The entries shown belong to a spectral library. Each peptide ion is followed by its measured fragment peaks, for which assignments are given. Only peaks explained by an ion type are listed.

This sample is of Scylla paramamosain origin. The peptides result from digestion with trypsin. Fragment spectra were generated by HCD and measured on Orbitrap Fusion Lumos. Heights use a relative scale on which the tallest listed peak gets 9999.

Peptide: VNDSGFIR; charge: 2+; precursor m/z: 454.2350
112.0871  428 "Imm-R-NH3"
120.0809  3549 "Imm-F"
157.1084  271 "y1-H2O"
158.0925  1052 "y1-NH3"
175.1190  5288 "y1"
177.1023  364 "GF-CO internal"
186.1237  586 "a2"
197.0921  1307 "b2-NH3"
202.0823  307 "ND-CO internal"
205.0972  266 "GF internal"
214.1187  926 "b2"
230.0772  843 "ND internal"
233.1649  535 "FI-CO internal"
242.0773  648 "DSG-H2O internal"
260.0878  428 "DSG internal"
261.1601  260 "FI internal"
271.1767  2125 "y2-NH3"
288.2032  1655 "y2"
292.1295  1102 "SGF internal"
312.1194  265 "b3-NH3"
329.1457  306 "b3"
407.1560  665 "DSGF internal"
418.2449  626 "y3-NH3"
435.2715  896 "y3"
475.2663  480 "y4-NH3"
492.2928  3877 "y4"
561.3141  491 "y5-H2O"
562.2977  344 "y5-NH3"
579.3248  9999 "y5"
676.3411  545 "y6-H2O"
677.3251  474 "y6-NH3"
694.3517  5873 "y6"
790.3838  555 "y7-H2O"
791.3676  3171 "y7-NH3"
808.3944  6342 "y7"
Probability correct: 0.99

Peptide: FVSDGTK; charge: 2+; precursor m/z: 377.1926
120.0808  9999 "Imm-F"
129.1022  2900 "y1-H2O"
130.0862  1471 "y1-NH3"
147.1128  1837 "y1"
219.1491  1944 "a2"
230.1499  404 "y2-H2O"
248.1605  834 "y2"
260.0872  585 "SDG internal"
287.1717  410 "y3-H2O"
305.1821  1815 "y3"
420.2071  318 "y4"
489.2309  431 "y5-H2O"
507.2404  1495 "y5"
606.3103  589 "y6"
Probability correct: 0.99

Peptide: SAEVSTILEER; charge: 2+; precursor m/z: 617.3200
102.0550  2298 "Imm-E"
131.0815  5024 "a2"
158.0923  1362 "y1-NH3"
159.0764  5613 "b2"
175.1189  6840 "y1"
287.1346  826 "y2-NH3"
288.1189  4084 "b3"
304.1615  3129 "y2"
433.2032  954 "y3"
546.2874  2600 "y4"
659.3712  2189 "y5"
760.4193  2625 "y6"
847.4509  9999 "y7"
946.5200  3580 "y8"
1075.5632  1705 "y9"
Probability correct: 0.99